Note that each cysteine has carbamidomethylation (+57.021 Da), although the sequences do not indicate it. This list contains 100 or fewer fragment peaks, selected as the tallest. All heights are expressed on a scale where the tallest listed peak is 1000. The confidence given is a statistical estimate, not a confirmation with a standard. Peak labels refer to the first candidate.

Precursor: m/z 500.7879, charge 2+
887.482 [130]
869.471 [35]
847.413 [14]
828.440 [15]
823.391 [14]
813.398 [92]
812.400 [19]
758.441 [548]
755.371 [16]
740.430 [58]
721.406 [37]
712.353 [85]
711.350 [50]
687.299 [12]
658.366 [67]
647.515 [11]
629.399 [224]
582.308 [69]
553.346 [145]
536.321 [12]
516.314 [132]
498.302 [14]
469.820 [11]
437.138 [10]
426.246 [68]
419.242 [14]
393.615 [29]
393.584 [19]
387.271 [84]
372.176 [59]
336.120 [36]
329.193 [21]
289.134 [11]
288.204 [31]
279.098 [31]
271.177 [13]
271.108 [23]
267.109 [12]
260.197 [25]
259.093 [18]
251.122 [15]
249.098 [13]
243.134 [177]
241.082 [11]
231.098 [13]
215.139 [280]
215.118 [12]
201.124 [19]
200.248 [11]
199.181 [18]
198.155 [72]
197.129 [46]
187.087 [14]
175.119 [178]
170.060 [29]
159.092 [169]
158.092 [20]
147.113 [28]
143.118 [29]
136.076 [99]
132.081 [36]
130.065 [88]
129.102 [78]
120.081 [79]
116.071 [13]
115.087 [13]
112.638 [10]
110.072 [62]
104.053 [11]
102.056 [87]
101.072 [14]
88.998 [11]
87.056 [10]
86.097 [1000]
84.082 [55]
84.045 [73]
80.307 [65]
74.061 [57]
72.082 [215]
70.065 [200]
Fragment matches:
ion	m/z
immonium V	72.082
immonium E-H2O	84.045
immonium L/I	86.097
immonium E	102.056
y(1)-NH3	158.092
y(1)	175.119
a(2)	215.139
internal EE-CO	231.098
internal EE-H2O	241.082
b(2)	243.134
internal EE	259.093
y(2)-NH3	271.177
y(2)	288.204
b(3)	372.176
y(3)	387.271
y(4)-H2O	498.302
y(4)	516.314
y(5)	629.399
y(6)-H2O	740.430
y(6)	758.441
y(7)-H2O	869.471
y(7)	887.482
Interpretation: LEELEVLR (low, 50%); else IEELEVIR (low, 50%)
The I/L forms fit the peaks equally well.
Neutral mass: 999.561 Da
Another precursor seems to contribute: WTEYLMR, 2+, precursor 499.74. Ions: y(3) 419.242, y(4) 582.308, y(5) 711.350, y(6) 812.400

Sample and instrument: Sample source (organism): Schistosoma mansoni. Sample conditions: material: esophageal fragment; time: adult, 45 days after mouse infection. The protease here was trypsin.